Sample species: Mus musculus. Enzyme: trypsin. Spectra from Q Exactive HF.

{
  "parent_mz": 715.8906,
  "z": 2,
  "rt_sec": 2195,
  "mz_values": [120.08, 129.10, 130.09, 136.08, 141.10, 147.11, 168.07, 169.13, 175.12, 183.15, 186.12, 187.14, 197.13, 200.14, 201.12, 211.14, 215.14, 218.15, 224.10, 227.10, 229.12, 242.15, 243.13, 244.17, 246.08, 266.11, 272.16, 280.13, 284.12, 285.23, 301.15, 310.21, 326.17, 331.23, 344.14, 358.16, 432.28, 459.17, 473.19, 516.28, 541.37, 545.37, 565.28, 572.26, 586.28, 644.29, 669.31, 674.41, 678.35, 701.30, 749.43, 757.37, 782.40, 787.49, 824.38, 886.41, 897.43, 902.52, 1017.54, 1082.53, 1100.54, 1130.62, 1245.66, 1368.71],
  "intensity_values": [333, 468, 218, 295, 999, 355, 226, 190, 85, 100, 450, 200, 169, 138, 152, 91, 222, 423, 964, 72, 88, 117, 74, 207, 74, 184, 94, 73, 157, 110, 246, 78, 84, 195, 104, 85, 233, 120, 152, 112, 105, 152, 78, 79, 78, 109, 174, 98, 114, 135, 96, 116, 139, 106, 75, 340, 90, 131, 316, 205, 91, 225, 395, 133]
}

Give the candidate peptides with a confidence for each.
[Carbamidomethyl]-KDIDDLELTLAK
Confidence: 0.90

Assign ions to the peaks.
129.10 = y1-H2O+; 130.09 = y1-NH3+; 147.11 = y1+; 186.12 = b1+; 200.14 = y2-H2O+; 201.12 = y2-NH3+; 218.15 = y2+; 284.12 = b2-NH3+; 301.15 = b2+; 331.23 = y3+; 344.14 = int DID; 358.16 = int DLE; 432.28 = y4+; 459.17 = int DIDD; 473.19 = int DDLE; 545.37 = y5+; 644.29 = b5+; 674.41 = y6+; 757.37 = b6+; 787.49 = y7+; 886.41 = b7+; 902.52 = y8+; 1017.54 = y9+; 1082.53 = b9-H2O+; 1100.54 = b9+; 1130.62 = y10+; 1245.66 = y11+

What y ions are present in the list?
y1, y2, y3, y4, y5, y6, y7, y8, y9, y10 and y11.

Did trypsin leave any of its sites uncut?
1: after K1.

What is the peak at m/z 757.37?
m/z 757.37 is b6+: the first 6 residues (KDIDDL), charge 1+.

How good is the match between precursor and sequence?
From the calculated m/z, 715.8905, an error of +0.2 ppm follows.